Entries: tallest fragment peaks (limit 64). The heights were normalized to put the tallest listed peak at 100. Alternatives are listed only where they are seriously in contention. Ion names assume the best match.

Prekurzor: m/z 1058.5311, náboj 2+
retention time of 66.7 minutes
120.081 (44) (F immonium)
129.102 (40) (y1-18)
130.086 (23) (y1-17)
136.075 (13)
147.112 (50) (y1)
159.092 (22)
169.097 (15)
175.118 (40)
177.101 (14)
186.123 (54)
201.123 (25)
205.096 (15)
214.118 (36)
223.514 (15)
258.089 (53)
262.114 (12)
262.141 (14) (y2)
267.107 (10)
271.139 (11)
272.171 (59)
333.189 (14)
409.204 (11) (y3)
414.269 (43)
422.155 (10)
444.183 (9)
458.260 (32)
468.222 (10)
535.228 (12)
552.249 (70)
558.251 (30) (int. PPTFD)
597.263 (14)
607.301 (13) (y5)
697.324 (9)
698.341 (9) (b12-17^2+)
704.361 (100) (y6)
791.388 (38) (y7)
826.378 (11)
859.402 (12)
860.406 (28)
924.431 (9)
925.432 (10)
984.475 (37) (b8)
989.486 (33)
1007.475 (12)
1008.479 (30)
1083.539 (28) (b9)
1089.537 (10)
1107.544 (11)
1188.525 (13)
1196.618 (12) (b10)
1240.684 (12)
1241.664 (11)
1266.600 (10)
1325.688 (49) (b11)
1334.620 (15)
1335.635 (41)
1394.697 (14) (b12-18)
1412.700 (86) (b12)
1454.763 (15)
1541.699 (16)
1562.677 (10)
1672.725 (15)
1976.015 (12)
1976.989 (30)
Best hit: MPLIREEDVIESPPTFDK
Confidence in the match: 99%
Formula: C94H150N22O31S
Monoisotopic mass: 2115.0558 Da
Share of listed intensity explained: 38%
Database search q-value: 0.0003
Protein match: Ciliogenesis-associated TTC17-interacting protein (Catip, B9EKE5)
Residues: 258-275
Neutral mass: 2115.048 Da

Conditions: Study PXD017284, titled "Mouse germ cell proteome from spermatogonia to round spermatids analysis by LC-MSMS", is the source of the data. Sample source (organism): Mus musculus. Protease for the digest: trypsin. These are HCD spectra acquired on Q Exactive HF.